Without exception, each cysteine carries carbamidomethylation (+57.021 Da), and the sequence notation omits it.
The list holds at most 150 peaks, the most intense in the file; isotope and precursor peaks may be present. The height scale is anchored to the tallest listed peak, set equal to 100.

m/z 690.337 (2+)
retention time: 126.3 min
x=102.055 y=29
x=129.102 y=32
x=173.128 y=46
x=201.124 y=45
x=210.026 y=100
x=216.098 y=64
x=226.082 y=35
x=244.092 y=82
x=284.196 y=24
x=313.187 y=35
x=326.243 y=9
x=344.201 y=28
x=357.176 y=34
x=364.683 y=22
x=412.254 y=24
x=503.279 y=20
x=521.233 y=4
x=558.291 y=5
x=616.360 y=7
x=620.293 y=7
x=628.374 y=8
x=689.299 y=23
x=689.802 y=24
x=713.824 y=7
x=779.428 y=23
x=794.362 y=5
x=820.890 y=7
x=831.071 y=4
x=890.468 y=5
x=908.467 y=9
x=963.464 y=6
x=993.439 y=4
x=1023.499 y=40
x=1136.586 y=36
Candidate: NELDEYLNELK (0.99)
Calculated mass: 1378.6616 Da | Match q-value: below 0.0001 | Organism: Caenorhabditis elegans | Measured neutral mass: 1378.659 Da | Order not fixed by the main ion series: N1-E2, N8-K11
Fragment annotation:
m/z 503.28: y4
m/z 616.36: y5 +L
m/z 779.43: y6 +Y
m/z 908.47: y7 +E
m/z 1023.50: y8 +D
m/z 1136.59: y9 +L
m/z 244.09: b2 +NE
m/z 357.18: b3 +L
m/z 129.10: y1-H2O
m/z 890.47: y7-H2O
m/z 226.08: b2-H2O
m/z 216.10: a2
m/z 102.06: Imm-E

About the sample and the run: Sample species: Caenorhabditis elegans. Sample conditions: material: whole worms; extract: tryptic digest of worm lysate. Peptides were produced with trypsin as the protease. MS used: Q Exactive.